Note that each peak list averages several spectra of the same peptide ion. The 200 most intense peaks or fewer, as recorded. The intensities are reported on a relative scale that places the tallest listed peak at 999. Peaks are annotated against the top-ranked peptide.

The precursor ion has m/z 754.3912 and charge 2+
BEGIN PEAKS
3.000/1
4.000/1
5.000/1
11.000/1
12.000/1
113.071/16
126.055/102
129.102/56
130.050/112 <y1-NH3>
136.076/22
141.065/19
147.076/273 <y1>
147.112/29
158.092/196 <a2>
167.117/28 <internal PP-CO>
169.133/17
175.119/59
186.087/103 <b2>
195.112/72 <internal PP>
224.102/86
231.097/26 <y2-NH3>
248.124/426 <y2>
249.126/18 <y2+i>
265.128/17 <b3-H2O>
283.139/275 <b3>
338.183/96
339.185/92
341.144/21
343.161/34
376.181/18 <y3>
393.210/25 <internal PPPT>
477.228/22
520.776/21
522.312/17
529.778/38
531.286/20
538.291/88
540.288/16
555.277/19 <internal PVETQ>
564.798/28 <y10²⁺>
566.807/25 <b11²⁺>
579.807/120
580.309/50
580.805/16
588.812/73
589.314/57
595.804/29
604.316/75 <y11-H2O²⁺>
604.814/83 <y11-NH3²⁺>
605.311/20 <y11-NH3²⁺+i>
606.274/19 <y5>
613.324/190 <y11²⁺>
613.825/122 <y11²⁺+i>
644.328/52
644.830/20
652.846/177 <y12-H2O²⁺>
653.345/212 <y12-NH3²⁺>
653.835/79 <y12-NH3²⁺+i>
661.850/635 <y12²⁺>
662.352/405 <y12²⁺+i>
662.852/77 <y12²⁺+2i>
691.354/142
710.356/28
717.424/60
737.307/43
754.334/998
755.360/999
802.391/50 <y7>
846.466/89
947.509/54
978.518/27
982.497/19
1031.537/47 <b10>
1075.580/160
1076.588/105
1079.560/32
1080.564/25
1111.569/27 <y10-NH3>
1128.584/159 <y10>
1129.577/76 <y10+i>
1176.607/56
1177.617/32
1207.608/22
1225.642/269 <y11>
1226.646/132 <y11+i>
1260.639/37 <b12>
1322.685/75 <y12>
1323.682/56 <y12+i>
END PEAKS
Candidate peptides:
1. NAPPPTKPVETQTQ, 0.99
PTMs: none
Formula: C65H106N18O23
Calculated mass: 1506.7678 Da
Explained intensity: 53%
Backbone bonds with an ion: 9 of 13

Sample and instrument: The sample was prepared from Escherichia coli. The experiment used HCD for fragmentation.